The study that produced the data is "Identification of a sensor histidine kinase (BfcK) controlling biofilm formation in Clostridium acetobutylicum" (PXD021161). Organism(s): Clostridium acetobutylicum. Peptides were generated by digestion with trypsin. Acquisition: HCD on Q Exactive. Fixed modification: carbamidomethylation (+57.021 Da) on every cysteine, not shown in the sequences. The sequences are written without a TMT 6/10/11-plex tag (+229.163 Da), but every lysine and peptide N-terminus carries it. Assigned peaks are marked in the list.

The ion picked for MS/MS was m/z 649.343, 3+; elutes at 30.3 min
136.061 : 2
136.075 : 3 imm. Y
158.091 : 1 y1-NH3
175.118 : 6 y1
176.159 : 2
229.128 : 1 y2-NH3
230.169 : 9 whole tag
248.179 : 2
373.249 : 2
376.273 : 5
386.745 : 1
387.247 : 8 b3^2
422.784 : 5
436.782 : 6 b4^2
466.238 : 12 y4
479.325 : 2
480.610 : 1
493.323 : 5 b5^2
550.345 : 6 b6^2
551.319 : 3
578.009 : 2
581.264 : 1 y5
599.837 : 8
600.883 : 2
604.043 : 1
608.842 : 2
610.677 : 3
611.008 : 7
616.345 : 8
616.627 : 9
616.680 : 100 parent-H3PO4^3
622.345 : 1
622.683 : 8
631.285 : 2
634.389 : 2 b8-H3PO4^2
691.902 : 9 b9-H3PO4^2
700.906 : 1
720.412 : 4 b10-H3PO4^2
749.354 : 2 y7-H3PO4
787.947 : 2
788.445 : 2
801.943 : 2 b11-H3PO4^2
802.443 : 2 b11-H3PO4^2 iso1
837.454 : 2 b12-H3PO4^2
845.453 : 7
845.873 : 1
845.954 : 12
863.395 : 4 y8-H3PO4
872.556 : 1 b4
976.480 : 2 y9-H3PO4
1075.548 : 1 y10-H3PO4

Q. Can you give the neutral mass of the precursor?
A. Mass (neutral) 1945.007 Da, computed as (m/z − 1.00728) × 3.

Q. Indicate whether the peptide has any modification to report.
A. Yes. Reportable: phosphorylation on S8.

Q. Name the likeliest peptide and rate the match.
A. KGEVINVS(+79.97)DGYAR (99%)

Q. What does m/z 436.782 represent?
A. The ion at m/z 436.782 is b4^2, corresponding to the first 4 residues (KGEV), charge 2+.

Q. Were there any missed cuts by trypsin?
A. The chain stayed uncut after K1, which makes 1.

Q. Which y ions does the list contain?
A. y1, y4 and y5.

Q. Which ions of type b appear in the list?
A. b3, b4, b5 and b6.